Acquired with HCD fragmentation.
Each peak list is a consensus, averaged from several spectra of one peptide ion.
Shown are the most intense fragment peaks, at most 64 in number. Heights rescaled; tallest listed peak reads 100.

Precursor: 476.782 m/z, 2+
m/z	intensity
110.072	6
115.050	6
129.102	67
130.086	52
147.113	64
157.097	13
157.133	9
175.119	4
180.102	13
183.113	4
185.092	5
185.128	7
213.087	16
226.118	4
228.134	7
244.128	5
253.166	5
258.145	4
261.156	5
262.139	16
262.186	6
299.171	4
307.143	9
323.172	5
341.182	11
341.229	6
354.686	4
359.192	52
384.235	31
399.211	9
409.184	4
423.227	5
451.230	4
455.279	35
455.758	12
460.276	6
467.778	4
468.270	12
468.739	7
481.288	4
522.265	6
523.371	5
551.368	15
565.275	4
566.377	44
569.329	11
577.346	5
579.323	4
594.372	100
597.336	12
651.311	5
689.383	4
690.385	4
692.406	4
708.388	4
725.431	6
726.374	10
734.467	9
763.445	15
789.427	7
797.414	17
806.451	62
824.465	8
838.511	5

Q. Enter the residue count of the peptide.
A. A total of 8 residues.

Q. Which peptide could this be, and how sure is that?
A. (+43.01)-ALRPLPDK
Certainty: near certain
Also possible: nothing close

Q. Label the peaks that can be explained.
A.
- b1, 115.05
- y1-H2O, 129.10
- y1-NH3, 130.09
- y1, 147.11
- internal-PD-CO, 185.09
- internal-PD, 213.09
- b2, 228.13
- y2-H2O, 244.13
- y2, 262.14
- y3-H2O, 341.18
- y3, 359.19
- b3, 384.24
- internal-PLPD, 423.23
- parent-H2O 2+, 467.78
- parent-NH3 2+, 468.27
- b4, 481.29
- a5, 566.38
- y5, 569.33
- b5-NH3, 577.35
- b5, 594.37
- y6, 725.43
- b7-NH3, 789.43
- b7, 806.45
- y7, 838.51

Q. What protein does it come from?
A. Lysine--tRNA ligase (lysS, P0A8N3), residues 149 to 156 (other genes whose proteins hold it: 1).